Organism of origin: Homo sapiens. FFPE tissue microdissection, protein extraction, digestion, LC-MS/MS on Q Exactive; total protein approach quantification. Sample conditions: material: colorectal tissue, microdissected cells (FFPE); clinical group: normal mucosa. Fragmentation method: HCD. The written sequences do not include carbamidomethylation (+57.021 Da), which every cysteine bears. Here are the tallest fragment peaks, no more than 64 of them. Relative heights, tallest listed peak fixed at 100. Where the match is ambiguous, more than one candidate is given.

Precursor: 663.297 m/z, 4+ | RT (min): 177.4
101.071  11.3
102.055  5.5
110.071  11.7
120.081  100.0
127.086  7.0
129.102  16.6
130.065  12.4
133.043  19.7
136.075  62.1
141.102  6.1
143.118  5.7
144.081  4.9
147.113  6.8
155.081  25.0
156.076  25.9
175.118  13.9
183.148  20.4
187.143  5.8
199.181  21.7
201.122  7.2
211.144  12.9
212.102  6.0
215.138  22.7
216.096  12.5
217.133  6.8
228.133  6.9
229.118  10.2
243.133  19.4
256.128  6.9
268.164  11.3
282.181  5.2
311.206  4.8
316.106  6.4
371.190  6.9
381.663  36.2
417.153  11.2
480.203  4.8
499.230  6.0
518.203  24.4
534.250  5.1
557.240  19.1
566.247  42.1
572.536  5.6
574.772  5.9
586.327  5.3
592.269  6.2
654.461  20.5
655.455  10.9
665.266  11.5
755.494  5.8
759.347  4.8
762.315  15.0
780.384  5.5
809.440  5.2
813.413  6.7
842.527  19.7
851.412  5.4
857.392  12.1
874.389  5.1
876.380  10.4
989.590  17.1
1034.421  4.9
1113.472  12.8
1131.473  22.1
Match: LEQYEGPGFCGPLAPGTGGPFTTCH 99%
Modifications: only the fixed ones
Calculated monoisotopic mass: 2649.1628 Da
Intensity explained: 68%
Taxon: Homo sapiens
Precursor neutral mass: 2649.159 Da
Order taken from the database: L1-E2, E5-G8, F9-A14, G16-G19
Explained peaks:
* 120.081 = imm F
* 136.075 = imm Y
* 566.247 = y11^2
* 381.663 = y6^2
* 156.076 = y1
* 155.081 = int(GP)
* 518.203 = y4
* 215.138 = a2
* 1131.473 = y11
* 183.148 = int(PL-CO)
* 133.043 = imm C(cam)
* 243.133 = b2
* 557.240 = y11-H2O^2
* 762.315 = y6
* 211.144 = int(PL)
* 1113.472 = y11-H2O
* 216.096 = int(GTG)
* 110.071 = imm H
* 665.266 = y5
* 101.071 = imm Q
* 268.164 = int(GPL)
* 417.153 = y3
* 127.086 = int(GP-CO)
* 371.190 = b3
* 256.128 = int(PGT)
* 316.106 = y2
* 212.102 = int(GPG)
* 102.055 = imm E
* 282.181 = int(PLA)
* 534.250 = b4
* 874.389 = b8
* 1034.421 = y10
* 480.203 = y9-H2O^2